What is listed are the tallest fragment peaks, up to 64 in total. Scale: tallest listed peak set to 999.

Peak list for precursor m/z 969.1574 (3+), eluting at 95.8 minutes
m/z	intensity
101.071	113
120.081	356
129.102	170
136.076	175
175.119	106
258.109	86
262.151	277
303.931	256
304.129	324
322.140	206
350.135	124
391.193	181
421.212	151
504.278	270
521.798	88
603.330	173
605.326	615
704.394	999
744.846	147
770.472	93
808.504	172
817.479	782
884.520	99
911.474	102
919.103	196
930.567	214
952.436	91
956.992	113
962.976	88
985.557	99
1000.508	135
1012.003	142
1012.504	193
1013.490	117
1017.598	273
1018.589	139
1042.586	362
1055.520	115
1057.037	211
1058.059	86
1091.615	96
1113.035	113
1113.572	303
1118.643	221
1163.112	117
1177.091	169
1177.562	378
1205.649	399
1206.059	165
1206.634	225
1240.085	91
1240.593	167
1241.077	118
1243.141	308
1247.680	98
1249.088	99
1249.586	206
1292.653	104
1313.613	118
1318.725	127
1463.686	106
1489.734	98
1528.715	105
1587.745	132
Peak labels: [(120.081, "imm. F"), (129.102, "y1-18"), (136.076, "imm. Y"), (304.129, "b3-18"), (322.140, "b3"), (421.212, "b4"), (521.798, "y10(2+)"), (603.330, "y11(2+)"), (744.846, "b14(2+)"), (770.472, "y7"), (884.520, "y8"), (956.992, "y18(2+)"), (985.557, "y9"), (1000.508, "y19(2+)"), (1042.586, "y10"), (1057.037, "y20(2+)"), (1163.112, "y22(2+)"), (1205.649, "y11"), (1243.141, "y23(2+)"), (1318.725, "y12"), (1587.745, "b15")]
Likeliest peptide: SSFVC[Carbamidomethyl]VILSHGDEGVIYGTNGPVELKK [90%]
PTMs: carbamidomethylation on C5
Formula: C129H205N33O41S
Share of listed intensity explained: 31%
Backbone bonds with an ion: 13 of 26
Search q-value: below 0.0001
Taxon: Mus musculus
Measured neutral mass: 2904.450 Da

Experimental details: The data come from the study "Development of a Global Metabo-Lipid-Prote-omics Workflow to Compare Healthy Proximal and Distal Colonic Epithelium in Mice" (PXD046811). Sample: Mus musculus. Recorded for this sample: genotype: wild type; health: healthy. Digestion enzyme: trypsin. For these measurements the instrument was Q Exactive HF-X and fragmentation was done by HCD.